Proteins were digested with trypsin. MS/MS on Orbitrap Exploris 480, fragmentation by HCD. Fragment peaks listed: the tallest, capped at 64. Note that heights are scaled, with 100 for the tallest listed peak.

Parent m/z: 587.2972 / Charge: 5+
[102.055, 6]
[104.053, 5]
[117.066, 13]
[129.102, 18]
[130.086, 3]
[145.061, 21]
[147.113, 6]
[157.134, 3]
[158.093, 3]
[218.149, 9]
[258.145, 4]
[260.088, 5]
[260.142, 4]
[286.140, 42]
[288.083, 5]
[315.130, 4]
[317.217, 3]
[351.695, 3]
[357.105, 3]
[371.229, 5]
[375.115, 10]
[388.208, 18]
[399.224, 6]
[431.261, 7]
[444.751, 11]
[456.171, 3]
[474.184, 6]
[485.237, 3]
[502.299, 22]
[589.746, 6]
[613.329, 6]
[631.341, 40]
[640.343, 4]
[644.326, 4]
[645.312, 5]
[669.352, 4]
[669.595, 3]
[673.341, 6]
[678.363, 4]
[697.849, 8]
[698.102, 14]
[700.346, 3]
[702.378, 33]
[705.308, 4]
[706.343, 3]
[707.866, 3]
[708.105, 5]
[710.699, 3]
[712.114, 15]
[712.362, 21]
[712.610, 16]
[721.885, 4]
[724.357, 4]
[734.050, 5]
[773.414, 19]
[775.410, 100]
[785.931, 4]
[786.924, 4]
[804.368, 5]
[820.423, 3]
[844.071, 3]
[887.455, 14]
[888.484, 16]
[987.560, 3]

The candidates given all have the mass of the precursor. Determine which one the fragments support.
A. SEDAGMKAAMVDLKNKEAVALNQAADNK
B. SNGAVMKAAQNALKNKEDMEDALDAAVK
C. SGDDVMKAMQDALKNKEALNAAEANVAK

Option C. The number of matched b and y ions is 2 for A, 2 for B and 19 for C.

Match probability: 0.99
Ions assigned: 102.055 imm E | 104.053 imm M | 117.066 a2 | 129.102 y1-H2O | 130.086 y1-NH3 | 145.061 b2 | 147.113 y1 | 218.149 y2 | 258.145 internal KE | 260.088 b3 | 260.142 internal MK | 288.083 internal GDD | 315.130 internal QDA | 317.217 y3 | 351.695 y7 2+ | 357.105 b4-H2O | 375.115 b4 | 431.261 y4 | 456.171 b5-H2O | 474.184 b5 | 502.299 y5 | 589.746 b11 2+ | 613.329 y6-H2O | 631.341 y6 | 702.378 y7 | 721.885 y14 2+ | 734.050 y21 3+ | 773.414 y8 | 785.931 y15 2+ | 820.423 y23 3+ | 887.455 y9